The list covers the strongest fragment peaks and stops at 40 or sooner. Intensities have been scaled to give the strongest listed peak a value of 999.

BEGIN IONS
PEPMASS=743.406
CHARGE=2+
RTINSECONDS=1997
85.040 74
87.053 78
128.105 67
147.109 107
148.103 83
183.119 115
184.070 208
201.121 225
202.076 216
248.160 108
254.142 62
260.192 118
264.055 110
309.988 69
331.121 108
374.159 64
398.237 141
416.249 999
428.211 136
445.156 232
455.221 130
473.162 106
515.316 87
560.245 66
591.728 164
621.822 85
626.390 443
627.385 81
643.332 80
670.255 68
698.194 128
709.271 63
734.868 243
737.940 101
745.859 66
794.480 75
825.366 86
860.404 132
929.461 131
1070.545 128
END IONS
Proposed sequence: VTASNSNSVPIPATK 90%
Elemental formula: C63H108N18O23
Bonds covered: 4 of 14
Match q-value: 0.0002
Precursor neutral mass: 1484.797 Da
Residues the ladder does not order: V1-T2, A3-V9, P10-I11, P12-A13, T14-K15
Peak identities:
201.12 → b2
248.16 → y2
398.24 → y4-H2O
416.25 → y4
455.22 → b5-H2O
626.39 → y6
643.33 → y13 2+
794.48 → y8-H2O
860.40 → b9
1070.55 → b11

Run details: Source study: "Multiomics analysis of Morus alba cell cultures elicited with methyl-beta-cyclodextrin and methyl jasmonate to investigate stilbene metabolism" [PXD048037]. The analysed material came from Morus alba. Proteins were digested with trypsin. Tandem mass spectra were obtained on 6550 iFunnel Q-TOF LC/MS by means of CID fragmentation.